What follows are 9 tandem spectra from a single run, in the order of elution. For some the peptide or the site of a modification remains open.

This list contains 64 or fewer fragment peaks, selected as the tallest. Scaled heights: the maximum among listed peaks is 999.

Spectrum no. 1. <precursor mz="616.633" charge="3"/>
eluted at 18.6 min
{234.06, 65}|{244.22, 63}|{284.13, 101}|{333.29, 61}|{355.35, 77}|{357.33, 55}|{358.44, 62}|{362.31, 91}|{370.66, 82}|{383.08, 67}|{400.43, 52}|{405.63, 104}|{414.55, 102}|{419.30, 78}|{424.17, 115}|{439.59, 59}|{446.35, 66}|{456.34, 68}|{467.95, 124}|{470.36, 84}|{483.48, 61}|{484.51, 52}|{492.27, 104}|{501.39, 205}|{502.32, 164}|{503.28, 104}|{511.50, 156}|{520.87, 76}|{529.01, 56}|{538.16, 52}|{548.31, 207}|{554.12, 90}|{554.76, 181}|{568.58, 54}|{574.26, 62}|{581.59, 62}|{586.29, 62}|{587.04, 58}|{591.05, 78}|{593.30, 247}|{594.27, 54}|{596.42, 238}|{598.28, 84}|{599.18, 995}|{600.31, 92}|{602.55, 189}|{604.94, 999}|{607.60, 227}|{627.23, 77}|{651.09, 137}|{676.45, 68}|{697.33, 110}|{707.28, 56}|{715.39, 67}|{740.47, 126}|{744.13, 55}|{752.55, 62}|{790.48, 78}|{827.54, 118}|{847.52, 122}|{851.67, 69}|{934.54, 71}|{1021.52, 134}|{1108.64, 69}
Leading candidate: LGRQGN(+0.98)LSSSGNQEGSQK (0.70); LGRQ(+0.98)GNLSSSGNQEGSQK (0.20)
The fragments leave the site open.
Neutral mass: 1846.877 Da
Fragment ions, taking the likeliest candidate:
548.31,y5
501.39,b10(2+)
602.55,y12-H2O(2+)
554.76,y11(2+)
511.50,y10(2+)
651.09,b13(2+)
1021.52,y10
740.47,b7
467.95,y9(2+)
847.52,y8
827.54,b8
424.17,y8(2+)
697.33,y14(2+)
492.27,b10-H2O(2+)
414.55,b8(2+)
362.31,y3
419.30,y4
790.48,y7
627.23,b6
934.54,y9
1108.64,y11
851.67,b17(2+)
676.45,y6
715.39,b14(2+)
587.04,b12(2+)
744.13,b15(2+)

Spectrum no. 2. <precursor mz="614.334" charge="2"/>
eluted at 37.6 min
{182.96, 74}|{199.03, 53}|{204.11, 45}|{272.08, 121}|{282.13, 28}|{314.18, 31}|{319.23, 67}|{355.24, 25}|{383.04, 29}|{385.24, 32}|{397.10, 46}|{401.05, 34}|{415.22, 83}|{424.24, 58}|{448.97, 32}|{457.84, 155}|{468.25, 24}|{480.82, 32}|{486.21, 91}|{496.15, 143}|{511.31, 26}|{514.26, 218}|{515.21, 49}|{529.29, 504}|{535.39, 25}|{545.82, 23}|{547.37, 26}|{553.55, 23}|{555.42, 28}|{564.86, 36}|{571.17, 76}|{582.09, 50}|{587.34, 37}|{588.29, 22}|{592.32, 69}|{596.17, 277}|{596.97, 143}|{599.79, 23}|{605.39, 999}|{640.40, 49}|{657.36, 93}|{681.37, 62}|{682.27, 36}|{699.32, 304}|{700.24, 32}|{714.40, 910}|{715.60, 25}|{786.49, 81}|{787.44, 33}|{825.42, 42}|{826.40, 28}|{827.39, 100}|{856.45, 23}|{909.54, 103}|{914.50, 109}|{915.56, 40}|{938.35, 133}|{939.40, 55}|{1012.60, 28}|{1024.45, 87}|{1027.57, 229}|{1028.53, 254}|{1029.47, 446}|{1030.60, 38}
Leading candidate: VVN(+0.98)SLGQPIDGK (0.99)
Neutral mass: 1226.653 Da | Residues the ladder does not order: P8-I9, G11-K12
Fragment ions:
605.39,prec-H2O(2+)
714.40,y7
529.29,y5
1029.47,y10
699.32,b7
514.26,b5
457.84,y9(2+)
496.15,b5-H2O
914.50,y9
909.54,b9
827.39,y8
657.36,y6
486.21,a5
1024.45,b10
415.22,y4-NH3
319.23,y3
681.37,b7-H2O
199.03,b2
640.40,y6-NH3
204.11,y2
915.56,y9+i
1030.60,y10+i
564.86,y11(2+)
700.24,b7+i
314.18,b3
511.31,y5-H2O

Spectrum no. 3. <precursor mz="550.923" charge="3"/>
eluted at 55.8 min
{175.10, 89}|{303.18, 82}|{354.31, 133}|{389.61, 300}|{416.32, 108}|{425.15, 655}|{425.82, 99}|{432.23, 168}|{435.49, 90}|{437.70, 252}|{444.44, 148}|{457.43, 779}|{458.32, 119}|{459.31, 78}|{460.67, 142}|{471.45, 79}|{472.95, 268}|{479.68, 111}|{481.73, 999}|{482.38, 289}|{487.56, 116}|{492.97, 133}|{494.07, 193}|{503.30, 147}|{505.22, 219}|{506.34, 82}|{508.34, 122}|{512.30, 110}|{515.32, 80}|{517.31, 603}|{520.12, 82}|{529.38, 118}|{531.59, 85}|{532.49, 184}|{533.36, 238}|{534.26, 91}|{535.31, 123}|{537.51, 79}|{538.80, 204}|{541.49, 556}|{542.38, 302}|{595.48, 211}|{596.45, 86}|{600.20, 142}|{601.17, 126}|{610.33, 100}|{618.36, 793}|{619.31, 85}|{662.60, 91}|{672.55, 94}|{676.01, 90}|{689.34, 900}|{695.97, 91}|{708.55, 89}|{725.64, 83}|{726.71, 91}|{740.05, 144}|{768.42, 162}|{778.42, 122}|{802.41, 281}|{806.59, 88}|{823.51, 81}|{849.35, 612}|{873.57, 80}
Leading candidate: WIAGM(+15.99)GGIAAMARNSE (0.85)
Neutral mass: 1649.747 Da | Residues the ladder does not order: W1-G7, A10-A12, R13-E16
Fragment ions:
481.73,y9(2+)
689.34,b7
425.15,y8(2+)
849.35,y8
389.61,y7(2+)
802.41,b8
472.95,b10(2+) or y9-H2O(2+)
505.22,y4
778.42,y7
506.34,y4+i
873.57,b9

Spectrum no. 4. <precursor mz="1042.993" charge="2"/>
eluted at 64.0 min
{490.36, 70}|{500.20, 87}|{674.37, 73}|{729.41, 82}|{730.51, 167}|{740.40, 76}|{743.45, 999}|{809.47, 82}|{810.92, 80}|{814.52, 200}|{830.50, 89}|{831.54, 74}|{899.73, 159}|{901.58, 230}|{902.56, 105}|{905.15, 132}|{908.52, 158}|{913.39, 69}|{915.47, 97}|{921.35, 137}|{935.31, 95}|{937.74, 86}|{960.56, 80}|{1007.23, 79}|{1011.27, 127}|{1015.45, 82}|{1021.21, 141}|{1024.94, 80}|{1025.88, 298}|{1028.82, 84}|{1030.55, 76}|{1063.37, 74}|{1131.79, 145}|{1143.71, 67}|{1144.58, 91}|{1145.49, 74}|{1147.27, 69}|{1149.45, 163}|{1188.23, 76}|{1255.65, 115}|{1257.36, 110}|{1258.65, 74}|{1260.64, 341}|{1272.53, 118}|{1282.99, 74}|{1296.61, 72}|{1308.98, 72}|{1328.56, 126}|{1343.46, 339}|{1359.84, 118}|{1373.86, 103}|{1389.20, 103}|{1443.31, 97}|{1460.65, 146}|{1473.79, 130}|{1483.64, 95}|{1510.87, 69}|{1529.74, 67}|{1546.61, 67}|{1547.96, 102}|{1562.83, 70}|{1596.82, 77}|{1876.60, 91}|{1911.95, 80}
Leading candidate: TFAAFSSDLDQ(+0.98)ATQNQLAR (0.35); TFAAFSSDLDQATQN(+0.98)QLAR (0.30); TFAAFSSDLDQATQNQ(+0.98)LAR (0.15)
The fragments leave the site open.
Neutral mass: 2083.971 Da
Fragment ions, taking the likeliest candidate:
901.58,y8
1460.65,y13
1255.65,b12
902.56,y8+i
1373.86,y12
1547.96,y14
830.50,y7
809.47,b8-H2O
729.41,y6
1030.55,y9
1258.65,y11
1529.74,y14-H2O

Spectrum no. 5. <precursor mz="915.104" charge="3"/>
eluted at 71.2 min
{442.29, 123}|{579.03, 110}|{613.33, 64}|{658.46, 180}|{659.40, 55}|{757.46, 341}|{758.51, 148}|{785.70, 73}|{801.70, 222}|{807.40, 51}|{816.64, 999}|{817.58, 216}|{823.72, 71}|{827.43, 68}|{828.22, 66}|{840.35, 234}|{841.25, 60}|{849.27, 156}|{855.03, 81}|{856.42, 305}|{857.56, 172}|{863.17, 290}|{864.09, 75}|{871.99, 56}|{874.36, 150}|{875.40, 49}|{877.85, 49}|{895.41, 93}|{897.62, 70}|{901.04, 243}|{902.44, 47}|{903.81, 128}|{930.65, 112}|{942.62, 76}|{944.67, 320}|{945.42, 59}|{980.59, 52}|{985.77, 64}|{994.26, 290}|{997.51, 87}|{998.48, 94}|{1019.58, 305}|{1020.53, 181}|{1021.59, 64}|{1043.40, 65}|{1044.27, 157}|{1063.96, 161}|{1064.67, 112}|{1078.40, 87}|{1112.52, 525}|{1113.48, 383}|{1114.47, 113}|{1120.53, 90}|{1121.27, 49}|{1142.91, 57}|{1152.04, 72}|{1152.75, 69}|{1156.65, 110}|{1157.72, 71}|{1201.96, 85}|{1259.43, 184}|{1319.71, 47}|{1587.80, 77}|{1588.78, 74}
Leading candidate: LLDYLNQDDPNTYHYVVSEPLGR, carrying a sodium ion in place of a proton (+21.982 Da) at an undetermined site (0.90)
Neutral mass: 2742.290 Da
Fragment ions:
816.64,y14(2+)
1112.52,b9
1113.48,b9+i
757.46,y7
944.67,b15(2+)
856.42,y8
1019.58,y9
994.26,b16(2+)
863.17,b14(2+)
801.70,y20(3+)
1259.43,y21(2+)
1020.53,y9+i
658.46,y6
857.56,y8+i
1063.96,y18(2+)
874.36,y15(2+)
758.51,y7+i
442.29,y4
1156.65,y10
579.03,y10(2+)
997.51,b8
1201.96,y20(2+)
1587.80,b13
942.62,y16(2+)
1588.78,b13+i
1157.72,y10+i
1043.40,b17(2+)
659.40,y6+i
807.40,y14-H2O(2+)
1319.71,y11

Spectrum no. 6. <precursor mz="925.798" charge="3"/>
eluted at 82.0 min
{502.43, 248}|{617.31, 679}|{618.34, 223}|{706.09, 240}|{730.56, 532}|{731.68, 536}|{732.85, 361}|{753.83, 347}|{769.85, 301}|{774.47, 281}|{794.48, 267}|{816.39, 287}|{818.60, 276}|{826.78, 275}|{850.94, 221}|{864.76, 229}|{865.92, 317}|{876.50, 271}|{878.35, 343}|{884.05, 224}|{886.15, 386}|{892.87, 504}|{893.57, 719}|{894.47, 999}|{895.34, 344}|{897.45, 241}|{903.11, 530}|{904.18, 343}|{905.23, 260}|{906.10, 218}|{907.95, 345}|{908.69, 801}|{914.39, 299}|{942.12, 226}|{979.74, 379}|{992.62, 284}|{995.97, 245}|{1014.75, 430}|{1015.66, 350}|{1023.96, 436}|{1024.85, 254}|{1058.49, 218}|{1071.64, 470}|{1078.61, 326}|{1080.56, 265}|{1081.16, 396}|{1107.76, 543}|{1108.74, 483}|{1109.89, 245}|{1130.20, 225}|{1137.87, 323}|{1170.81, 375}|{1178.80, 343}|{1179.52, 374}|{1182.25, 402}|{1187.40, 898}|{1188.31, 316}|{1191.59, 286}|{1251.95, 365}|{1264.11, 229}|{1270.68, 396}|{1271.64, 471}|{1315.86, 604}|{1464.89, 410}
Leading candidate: LHSAPSDAVAEINSLYDVYLDVQQK (0.99)
Neutral mass: 2774.372 Da | Residues the ladder does not order: L1-V9, N13-L15, Q23-K25
Fragment ions:
1187.40,b22(2+)
893.57,y7
617.31,y5
1107.76,y9
730.56,y6
892.87,b17(2+)
1108.74,y9+i
1023.96,b19(2+)
1270.68,y10
753.83,b15(2+)
878.35,b9
1078.61,b11
1137.87,b21(2+)
914.39,y15(2+)
1191.59,b12
992.62,y8
876.50,y7-NH3
502.43,y4
942.12,b18(2+)
618.34,y5+i

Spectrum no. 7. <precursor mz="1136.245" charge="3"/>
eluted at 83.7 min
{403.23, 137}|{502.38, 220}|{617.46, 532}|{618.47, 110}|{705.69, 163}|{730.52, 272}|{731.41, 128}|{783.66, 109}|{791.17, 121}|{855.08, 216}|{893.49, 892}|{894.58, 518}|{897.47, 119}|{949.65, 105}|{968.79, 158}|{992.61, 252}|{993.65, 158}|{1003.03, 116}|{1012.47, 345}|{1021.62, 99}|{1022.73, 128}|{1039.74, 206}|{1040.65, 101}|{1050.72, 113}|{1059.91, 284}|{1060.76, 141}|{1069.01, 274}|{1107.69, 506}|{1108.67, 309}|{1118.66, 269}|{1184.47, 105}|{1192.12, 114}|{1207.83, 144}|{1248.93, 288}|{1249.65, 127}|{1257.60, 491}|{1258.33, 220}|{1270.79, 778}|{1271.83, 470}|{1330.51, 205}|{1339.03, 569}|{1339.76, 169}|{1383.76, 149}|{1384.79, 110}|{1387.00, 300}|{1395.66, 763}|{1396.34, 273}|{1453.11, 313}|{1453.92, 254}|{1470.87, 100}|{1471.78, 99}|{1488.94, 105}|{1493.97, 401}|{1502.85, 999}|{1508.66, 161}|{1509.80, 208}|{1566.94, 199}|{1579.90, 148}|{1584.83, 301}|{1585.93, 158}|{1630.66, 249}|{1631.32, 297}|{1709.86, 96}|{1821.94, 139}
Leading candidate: no reliable match
Neutral mass: 3405.713 Da

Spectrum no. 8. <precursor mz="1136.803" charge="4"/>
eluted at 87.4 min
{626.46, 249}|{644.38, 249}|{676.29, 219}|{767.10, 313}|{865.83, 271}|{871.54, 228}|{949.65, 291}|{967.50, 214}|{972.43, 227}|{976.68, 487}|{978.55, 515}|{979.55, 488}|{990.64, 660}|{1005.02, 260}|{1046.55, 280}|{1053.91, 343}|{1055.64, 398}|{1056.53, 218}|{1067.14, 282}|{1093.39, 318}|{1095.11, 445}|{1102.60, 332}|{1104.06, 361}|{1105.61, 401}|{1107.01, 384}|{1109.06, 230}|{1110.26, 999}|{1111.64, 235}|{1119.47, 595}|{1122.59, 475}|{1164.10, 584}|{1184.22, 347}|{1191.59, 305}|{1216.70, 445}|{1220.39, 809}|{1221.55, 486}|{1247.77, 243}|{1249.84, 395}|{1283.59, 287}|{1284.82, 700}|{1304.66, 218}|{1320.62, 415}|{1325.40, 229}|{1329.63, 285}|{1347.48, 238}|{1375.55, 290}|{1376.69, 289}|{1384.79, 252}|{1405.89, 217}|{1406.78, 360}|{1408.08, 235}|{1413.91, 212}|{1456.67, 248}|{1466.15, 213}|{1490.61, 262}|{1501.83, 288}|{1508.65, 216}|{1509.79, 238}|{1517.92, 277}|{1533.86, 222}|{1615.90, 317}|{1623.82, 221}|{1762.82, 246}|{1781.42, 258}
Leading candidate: LDNLQQEIDFLTALYQAELSQMQTQISETNVILSM(+15.99)DNNR isolated at M+1 (0.20); LDNLQQEIDFLTALYQ(+0.98)AELSQMQTQISETNVILSM(+15.99)DNNR (0.15)
Neutral mass: 4543.183 Da (M+1 peak)
Fragment ions, taking the likeliest candidate:
1110.26,b19(2+)
1119.47,y19(2+)
978.55,y8
1216.70,b10
1055.64,y18(2+)
1191.59,y10
1501.83,b13
1329.63,b11
1490.61,y13-H2O
1347.48,b23(2+)
1508.65,y13

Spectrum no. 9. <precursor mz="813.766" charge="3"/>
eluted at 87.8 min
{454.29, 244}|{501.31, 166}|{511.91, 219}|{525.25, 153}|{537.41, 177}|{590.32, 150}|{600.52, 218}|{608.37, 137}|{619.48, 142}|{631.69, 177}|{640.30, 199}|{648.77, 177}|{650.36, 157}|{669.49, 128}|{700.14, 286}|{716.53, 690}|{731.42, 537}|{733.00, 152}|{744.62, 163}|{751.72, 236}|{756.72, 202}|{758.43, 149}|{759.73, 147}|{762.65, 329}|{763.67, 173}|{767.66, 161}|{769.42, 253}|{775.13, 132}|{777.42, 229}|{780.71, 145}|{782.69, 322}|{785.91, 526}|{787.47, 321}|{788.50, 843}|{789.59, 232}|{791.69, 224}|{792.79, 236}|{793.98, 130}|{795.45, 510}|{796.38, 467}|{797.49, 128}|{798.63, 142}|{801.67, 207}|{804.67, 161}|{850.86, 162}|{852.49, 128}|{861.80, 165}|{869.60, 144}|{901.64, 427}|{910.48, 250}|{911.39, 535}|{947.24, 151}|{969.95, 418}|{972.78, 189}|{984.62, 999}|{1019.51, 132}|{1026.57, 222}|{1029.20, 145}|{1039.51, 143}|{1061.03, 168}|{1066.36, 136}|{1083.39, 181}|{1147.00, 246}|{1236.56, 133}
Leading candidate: EN(+0.98)NIFYSPISITSALGMVLLGAK (0.45); ENN(+0.98)IFYSPISITSALGMVLLGAK (0.40)
The fragments leave the site open.
Neutral mass: 2438.276 Da
Fragment ions, taking the likeliest candidate:
984.62,y19(2+)
788.50,y8
731.42,y7
911.39,y18(2+)
785.91,y16(2+)
901.64,y9
969.95,b18(2+)
454.29,b4-H2O
789.59,y8+i
1026.57,b19(2+)
600.52,y6
640.30,b11(2+)
972.78,y10
1083.39,b20(2+)
501.31,y5
869.60,b7
619.48,b5

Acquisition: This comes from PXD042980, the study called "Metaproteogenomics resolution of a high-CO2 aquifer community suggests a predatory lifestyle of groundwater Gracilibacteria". Sample details: organism: groundwater microbial community; material: filtered groundwater biomass; setting: high-CO2 cold-water geyser groundwater; extract: SDS protein extract, in-gel tryptic digest. Cleaved with trypsin. Mass spectrometer LTQ Orbitrap Elite, fragmentation CID. Low-resolution MS/MS; allow 0.5 m/z on fragment masses.